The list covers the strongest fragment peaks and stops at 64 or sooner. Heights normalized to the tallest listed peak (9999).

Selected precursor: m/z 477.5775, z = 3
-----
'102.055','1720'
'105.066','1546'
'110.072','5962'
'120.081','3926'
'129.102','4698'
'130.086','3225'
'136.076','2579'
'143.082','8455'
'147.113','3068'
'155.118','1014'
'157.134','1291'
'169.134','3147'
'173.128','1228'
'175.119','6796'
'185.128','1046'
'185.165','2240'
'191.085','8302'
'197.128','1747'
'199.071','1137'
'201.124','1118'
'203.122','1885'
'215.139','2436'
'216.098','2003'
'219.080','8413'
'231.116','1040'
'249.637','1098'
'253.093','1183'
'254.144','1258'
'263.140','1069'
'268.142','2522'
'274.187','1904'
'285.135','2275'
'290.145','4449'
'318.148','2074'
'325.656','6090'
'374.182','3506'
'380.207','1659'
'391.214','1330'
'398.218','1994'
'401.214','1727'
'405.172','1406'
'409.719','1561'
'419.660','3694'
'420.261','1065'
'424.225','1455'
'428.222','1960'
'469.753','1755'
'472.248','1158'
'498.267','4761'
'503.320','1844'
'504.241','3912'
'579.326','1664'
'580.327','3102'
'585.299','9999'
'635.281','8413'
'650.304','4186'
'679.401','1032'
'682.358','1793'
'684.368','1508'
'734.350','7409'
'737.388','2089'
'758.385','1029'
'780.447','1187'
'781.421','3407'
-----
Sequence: HFVHEPVSPPER
How sure: confident
Elemental formula: C65H95N19O18
Measured neutral mass: 1429.711 Da
Order not shown by the fragments: H1-F2, V3-E5, P10-E11
Explained peaks: y_1 +R at 175.12, y_3 +PE at 401.21, y_4 +P at 498.27, y_4(2+) at 249.64, y_5 +S at 585.30, y_6 +V at 684.37, y_7 +P at 781.42, y_7(2+) at 391.21, b_2 +HF at 285.14, b_5 +VHE at 650.30, b_5(2+) at 325.66, b_6(2+) +P at 374.18, E immonium at 102.06, H immonium at 110.07, F immonium at 120.08

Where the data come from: Proteins were proteolysed with trypsin. Instrument used: Q Exactive. Fragmentation used: HCD.